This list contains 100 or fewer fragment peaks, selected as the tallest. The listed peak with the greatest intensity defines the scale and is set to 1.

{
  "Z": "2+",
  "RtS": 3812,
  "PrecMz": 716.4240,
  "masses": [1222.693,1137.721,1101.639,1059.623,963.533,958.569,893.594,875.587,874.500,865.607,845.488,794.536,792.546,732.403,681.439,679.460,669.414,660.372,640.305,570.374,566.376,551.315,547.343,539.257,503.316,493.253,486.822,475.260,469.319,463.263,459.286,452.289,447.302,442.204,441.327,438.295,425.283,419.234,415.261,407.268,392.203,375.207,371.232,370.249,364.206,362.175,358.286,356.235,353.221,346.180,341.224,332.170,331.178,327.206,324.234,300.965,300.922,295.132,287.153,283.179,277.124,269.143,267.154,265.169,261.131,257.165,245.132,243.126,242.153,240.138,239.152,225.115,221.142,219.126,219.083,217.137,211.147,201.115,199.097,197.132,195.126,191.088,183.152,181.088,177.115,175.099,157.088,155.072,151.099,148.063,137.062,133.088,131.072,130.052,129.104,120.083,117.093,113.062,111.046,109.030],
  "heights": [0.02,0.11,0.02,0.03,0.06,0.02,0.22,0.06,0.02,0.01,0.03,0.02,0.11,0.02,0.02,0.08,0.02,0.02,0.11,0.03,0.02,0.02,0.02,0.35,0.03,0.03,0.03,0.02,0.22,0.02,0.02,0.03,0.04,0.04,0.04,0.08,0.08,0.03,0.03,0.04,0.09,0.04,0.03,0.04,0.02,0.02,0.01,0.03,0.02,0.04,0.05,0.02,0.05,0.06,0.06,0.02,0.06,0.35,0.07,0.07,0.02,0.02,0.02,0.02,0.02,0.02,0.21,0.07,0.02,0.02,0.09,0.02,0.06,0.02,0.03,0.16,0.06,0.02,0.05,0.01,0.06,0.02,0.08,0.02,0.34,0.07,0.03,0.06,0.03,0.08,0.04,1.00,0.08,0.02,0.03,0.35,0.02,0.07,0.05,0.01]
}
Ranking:
1. KQIVPIITPFFE | 99%
Modified residues: none
Molecular formula: C71H110N14O17
Calculated monoisotopic mass: 1430.8173 Da
Mass error: +11.2 ppm
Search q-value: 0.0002
Stretches of unproven order: K1-Q2
Annotation: 120.083 imm(F) | 130.052 y1-H2O | 148.063 y1 | 239.152 b2-H2O | 240.138 b2-NH3 | 257.165 b2 | 277.124 y2-H2O | 295.132 y2 | 324.234 internal-PII | 341.224 internal-QIV | 346.180 internal-TPF | 353.221 b3-NH3 | 370.249 b3 | 392.203 internal-PFF | 425.283 internal-PIIT | 438.295 b8-H2O++ | 441.327 a4 | 442.204 y3 | 447.302 b8++ | 452.289 b4-NH3 | 469.319 b4 | 486.822 b9-H2O++ | 493.253 internal-TPFF | 539.257 y4 | 566.376 b5 | 640.305 y5 | 679.460 b6 | 792.546 b7 | 875.587 b8-H2O | 893.594 b8 | 963.533 y8 | 1137.721 b10

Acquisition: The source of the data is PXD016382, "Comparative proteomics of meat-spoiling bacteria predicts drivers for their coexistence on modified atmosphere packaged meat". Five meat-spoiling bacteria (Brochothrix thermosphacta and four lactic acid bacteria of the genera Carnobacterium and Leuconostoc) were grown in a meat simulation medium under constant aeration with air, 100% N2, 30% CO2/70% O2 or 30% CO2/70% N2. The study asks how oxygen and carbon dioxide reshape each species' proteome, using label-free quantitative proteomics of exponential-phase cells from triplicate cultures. Experimental condition: material: bacterial cells; medium: meat simulation medium; time: exponential growth phase. The proteins had been digested by trypsin. Run on Q Exactive HF-X, fragmented with HCD.